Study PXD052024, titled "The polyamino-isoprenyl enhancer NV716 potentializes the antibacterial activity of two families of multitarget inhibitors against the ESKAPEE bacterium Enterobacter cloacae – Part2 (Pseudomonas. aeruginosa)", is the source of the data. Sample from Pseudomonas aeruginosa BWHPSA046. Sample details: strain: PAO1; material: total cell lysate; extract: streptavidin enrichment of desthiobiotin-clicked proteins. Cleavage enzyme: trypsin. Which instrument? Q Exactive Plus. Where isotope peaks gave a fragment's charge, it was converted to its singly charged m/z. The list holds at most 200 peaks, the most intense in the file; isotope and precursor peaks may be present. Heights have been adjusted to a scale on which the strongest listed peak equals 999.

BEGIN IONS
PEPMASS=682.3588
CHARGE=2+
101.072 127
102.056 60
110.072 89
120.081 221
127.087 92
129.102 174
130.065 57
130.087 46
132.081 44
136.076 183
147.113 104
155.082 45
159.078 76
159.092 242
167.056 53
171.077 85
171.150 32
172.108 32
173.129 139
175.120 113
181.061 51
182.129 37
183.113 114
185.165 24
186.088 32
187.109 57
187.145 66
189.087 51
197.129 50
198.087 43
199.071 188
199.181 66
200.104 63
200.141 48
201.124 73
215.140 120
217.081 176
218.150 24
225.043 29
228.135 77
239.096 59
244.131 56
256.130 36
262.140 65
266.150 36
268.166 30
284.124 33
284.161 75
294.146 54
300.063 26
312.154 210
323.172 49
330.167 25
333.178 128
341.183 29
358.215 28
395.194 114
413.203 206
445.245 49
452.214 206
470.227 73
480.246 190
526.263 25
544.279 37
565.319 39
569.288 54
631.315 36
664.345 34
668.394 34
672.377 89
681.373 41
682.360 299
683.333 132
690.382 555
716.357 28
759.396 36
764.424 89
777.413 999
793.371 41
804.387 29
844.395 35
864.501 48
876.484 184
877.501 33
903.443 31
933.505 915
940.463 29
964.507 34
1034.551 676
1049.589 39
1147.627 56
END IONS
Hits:
- ESLTGVSPLFADK, probability 0.99
Calculated mass: 1362.7031 Da
Precursor mass error: -0.0 ppm
Share of listed intensity explained: 69%
Cleavages seen: 10 of 12
Order not fixed by the main ion series: E1-S2, P8-L9
Marked peaks: 102.06 a1; 120.08 imm(F); 129.10 y1-18; 130.09 y1-17; 147.11 y1; 159.08 int(TG); 173.13 int(SL-28); 183.11 int(SL-18); 187.11 int(VS); 187.15 int(LT-28); 189.09 a2; 197.13 int(LT-18); 199.07 b2-18; 201.12 int(SL); 215.14 int(LT); 217.08 b2; 244.13 y2-18; 262.14 y2; 266.15 int(VSP-18); 284.16 int(VSP); 312.15 b3-18; 330.17 b3; 333.18 y3; 341.18 int(GVSP); 358.22 int(PLF); 413.20 b4-18; 445.25 int(SPLF); 470.23 b5-18; 480.25 y4; 544.28 int(PLFAD); 565.32 y11-18^2+; 569.29 b6-18; 672.38 y6-18; 682.36 prec^2+; 690.38 y6; 759.40 y7-18; 777.41 y7; 876.48 y8; 933.51 y9; 1034.55 y10; 1147.63 y11